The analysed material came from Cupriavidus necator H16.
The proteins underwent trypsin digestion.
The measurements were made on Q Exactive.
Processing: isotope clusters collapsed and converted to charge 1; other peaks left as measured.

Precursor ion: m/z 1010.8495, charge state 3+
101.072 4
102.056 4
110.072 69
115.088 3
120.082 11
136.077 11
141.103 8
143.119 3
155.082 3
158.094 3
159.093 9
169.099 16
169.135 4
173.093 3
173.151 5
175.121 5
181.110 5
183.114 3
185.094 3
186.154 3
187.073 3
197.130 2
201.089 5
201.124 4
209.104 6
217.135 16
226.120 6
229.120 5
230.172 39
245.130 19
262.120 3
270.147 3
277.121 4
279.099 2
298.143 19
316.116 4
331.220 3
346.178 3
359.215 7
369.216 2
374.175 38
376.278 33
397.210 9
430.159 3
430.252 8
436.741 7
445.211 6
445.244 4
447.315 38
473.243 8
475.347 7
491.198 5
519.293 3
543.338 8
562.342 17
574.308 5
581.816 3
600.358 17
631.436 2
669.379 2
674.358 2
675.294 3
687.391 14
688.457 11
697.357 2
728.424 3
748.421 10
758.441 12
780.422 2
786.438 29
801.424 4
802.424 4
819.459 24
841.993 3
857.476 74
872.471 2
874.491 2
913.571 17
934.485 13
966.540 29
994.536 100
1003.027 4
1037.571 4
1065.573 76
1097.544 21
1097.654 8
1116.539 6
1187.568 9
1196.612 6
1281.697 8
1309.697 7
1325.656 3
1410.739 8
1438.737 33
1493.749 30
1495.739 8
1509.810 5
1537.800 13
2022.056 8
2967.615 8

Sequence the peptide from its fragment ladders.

The precursor has m/z 1010.8495 and charge 3+, which gives a neutral mass of 3029.527 Da.

y series read C-terminus first; origin at water plus a proton (19.018):
y1 376.278: +357.260 = K(+229.16)
y2 447.315: +71.037 = A
y3 562.342: +115.027 = D
y4 748.421: +186.079 = W
y5 819.459: +71.038 = A
y6 934.485: +115.026 = D
y7 1097.544: +163.059 = Y
y8 1196.612: +99.068 = V
y9 1325.656: +129.044 = E
y11 1493.749: +168.093 = a gap that could be A + P
Whole peptide (MH+) minus the last y ion: 1536.78 = an unassigned stretch

Starting from a proton (1.007), the b series reads from the N-terminus:
b1 359.215: +358.208 = E with the terminal +229.16
b2 430.252: +71.037 = A
b3 543.338: +113.086 = L/I
b4 600.358: +57.020 = G
b5 786.438: +186.080 = W
b6 857.476: +71.038 = A
b7 994.536: +137.060 = H
b8 1065.573: +71.037 = A
b10 1309.697: +244.124 = a gap that could be F + P, or L/I + M
b11 1438.737: +129.040 = E
b12 1537.800: +99.063 = V

So far the sequence reads (tmt)-EALGWAHA<gap 244.124>EV<gap 168.093>EVYDAWDAK(tmt), with masses in place of the unread parts. L stands for leucine or isoleucine, which have the same mass.

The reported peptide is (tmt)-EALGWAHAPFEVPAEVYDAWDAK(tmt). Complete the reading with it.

The gap of 244.124 is PF, calculated 244.121.
The gap of 168.093 is PA, calculated 168.090.
Peptide mass: 3029.533 Da (calculated).

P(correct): 99%
Explained peaks: y1+ +K(tmt) 376.278, y2+ +A 447.315, y3+ +D 562.342, y4+ +W 748.421, y5+ +A 819.459, y6+ +D 934.485, y7+ +Y 1097.544, y8+ +V 1196.612, y9+ +E 1325.656, y11+ +PA 1493.749, b1+ +(tmt)-E 359.215, b2+ +A 430.252, b3+ +L 543.338, b4+ +G 600.358, b5+ +W 786.438, b6+ +A 857.476, b7+ +H 994.536, b8+ +A 1065.573, b9++ +P 581.816, b10+ +F 1309.697, b11+ +E 1438.737, b12+ +V 1537.800, a1+ 331.220, a5+ 758.441, a7+ 966.540, a8+ 1037.571, a10+ 1281.697, a11+ 1410.739, a12+ 1509.810, internal-AP-CO 141.103, internal-AP 169.099, internal-VP-CO 169.135, internal-AE-CO 173.093, internal-AH-CO 181.110, internal-DA 187.073, internal-VP 197.130, internal-AE 201.089, internal-EV-CO 201.124, internal-AH 209.104, internal-PF-CO 217.135, internal-EV 229.120, internal-PF 245.130, internal-FE 277.121, internal-YD 279.099, internal-PAE 298.143, internal-PFE 374.175, internal-EVPA 397.210, internal-APFE 445.211, internal-PFEV 473.243, imm. E 102.056, imm. H 110.072, imm. F 120.082, imm. Y 136.077, imm. W 159.093, tag ion 230.172